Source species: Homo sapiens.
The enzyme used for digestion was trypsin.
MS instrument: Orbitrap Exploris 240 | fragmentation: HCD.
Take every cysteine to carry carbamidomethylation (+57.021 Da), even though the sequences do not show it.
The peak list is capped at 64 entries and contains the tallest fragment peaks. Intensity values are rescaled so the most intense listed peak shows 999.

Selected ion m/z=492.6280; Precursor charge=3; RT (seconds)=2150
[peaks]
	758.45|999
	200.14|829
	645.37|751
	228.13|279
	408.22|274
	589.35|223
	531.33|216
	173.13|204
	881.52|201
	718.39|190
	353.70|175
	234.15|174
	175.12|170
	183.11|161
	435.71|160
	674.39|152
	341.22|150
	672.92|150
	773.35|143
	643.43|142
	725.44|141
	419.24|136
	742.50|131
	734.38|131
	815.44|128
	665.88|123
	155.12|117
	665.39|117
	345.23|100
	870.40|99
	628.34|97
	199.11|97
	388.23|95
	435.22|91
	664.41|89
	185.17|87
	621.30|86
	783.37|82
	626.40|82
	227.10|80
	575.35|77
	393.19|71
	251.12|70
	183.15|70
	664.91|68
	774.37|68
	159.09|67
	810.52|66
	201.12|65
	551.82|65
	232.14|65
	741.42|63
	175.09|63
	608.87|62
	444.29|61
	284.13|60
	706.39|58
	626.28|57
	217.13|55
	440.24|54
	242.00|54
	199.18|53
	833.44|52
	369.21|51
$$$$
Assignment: MFRWLVLRINK
Confidence: 0.99
Modified residues: none
Theoretical neutral mass: 1474.8595 Da
Intensity explained: 19%
Bonds covered: 7 of 10
Peak identities: y5 (643.43) | y6 (742.50) | y10(2+) (672.92) | b3 (435.22) | b4 (621.30) | b5 (734.38) | b6 (833.44) | b8(2+) (551.82) | b10(2+) (665.39) | y5-NH3 (626.40) | y10-NH3(2+) (664.41) | b6-H2O (815.44) | b6-H2O(2+) (408.22) | a2 (251.12) | a5 (706.39) | W immonium (159.09)